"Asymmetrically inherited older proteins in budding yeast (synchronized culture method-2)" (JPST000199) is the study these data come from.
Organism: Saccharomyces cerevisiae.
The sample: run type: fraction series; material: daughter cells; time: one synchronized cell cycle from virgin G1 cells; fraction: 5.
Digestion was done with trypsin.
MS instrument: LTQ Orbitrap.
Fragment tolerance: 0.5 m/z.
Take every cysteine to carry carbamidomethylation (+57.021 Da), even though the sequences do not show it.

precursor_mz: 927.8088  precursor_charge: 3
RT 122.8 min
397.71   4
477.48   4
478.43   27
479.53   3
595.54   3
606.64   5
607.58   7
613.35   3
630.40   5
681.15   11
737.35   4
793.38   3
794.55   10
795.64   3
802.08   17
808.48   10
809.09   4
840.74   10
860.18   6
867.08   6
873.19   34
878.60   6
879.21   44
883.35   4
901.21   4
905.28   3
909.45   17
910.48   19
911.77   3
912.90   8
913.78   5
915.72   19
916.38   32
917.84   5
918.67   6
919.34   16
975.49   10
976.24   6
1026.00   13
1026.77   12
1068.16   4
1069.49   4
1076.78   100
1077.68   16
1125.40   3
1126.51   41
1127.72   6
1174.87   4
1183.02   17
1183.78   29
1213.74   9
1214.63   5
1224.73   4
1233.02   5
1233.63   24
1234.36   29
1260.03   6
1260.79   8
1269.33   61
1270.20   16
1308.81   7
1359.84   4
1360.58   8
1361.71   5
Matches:
1) FPATNVTTILDEIFSGCDSTK[+6.0201]PSLR[+6.0201], 90%
Precursor mass error: -1.7 ppm
Explained intensity: 46%
Backbone bonds with an ion: 10 of 24
Species: Saccharomyces cerevisiae
Measured neutral mass: 2780.405 Da
Annotated peaks:
397.71   4 = none
477.48   4 = none
478.43   27 = y4
479.53   3 = y4 isotope
595.54   3 = none
606.64   5 = none
607.58   7 = none
613.35   3 = none
630.40   5 = b6
681.15   11 = none
737.35   4 = none
793.38   3 = none
794.55   10 = none
795.64   3 = none
802.08   17 = none
808.48   10 = none
809.09   4 = none
840.74   10 = none
860.18   6 = none
867.08   6 = none
873.19   34 = none
878.60   6 = none
879.21   44 = y24 3+
883.35   4 = none
901.21   4 = none
905.28   3 = none
909.45   17 = none
910.48   19 = none
911.77   3 = none
912.90   8 = none
913.78   5 = none
915.72   19 = y8
916.38   32 = none
917.84   5 = none
918.67   6 = none
919.34   16 = y16 2+
975.49   10 = y17 2+
976.24   6 = none
1026.00   13 = y18 2+ or b19-H2O 2+
1026.77   12 = none
1068.16   4 = none
1069.49   4 = none
1076.78   100 = y19 2+
1077.68   16 = none
1125.40   3 = none
1126.51   41 = y20 2+
1127.72   6 = none
1174.87   4 = none
1183.02   17 = y21 2+
1183.78   29 = none
1213.74   9 = none
1214.63   5 = none
1224.73   4 = none
1233.02   5 = none
1233.63   24 = y22 2+
1234.36   29 = none
1260.03   6 = none
1260.79   8 = none
1269.33   61 = y23 2+
1270.20   16 = none
1308.81   7 = none
1359.84   4 = none
1360.58   8 = none
1361.71   5 = none